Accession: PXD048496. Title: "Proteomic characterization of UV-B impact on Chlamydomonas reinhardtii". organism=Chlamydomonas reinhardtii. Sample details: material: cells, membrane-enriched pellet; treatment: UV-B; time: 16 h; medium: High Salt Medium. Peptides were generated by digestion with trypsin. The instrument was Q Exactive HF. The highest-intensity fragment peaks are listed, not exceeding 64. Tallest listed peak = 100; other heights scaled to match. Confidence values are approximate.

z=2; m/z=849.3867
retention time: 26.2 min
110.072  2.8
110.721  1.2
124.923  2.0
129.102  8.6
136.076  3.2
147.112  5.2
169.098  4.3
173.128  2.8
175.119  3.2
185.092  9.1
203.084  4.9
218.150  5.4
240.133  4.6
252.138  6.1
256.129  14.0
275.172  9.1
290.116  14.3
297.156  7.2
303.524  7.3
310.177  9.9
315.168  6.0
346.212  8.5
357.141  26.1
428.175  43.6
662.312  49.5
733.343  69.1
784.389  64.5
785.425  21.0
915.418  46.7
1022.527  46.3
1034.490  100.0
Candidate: AMSLNM(+15.99)GMLASNDQAK
Confidence: 99%
Modifications: oxidation on M6 | Error: +0.3 ppm | Share of listed intensity explained: 46% | Cleavages seen: 8 of 15 | Protein: Mitochondrial substrate carrier protein (CHLRE_16g672650v5, A0A2K3CVN0) | Observed mass: 1696.759 Da | Residues whose order the peaks leave open: A1-M2, L4-M6, G7-L9, S11-D13
Peak annotations: 147.112 is y(1); 218.150 is y(2); 346.212 is y(3); 662.312 is y(6); 733.343 is y(7); 1034.490 is y(10); 203.084 is b(2); 290.116 is b(3); 129.102 is y(1)-H2O; 297.156 is int(SLN-H2O); 315.168 is int(SLN)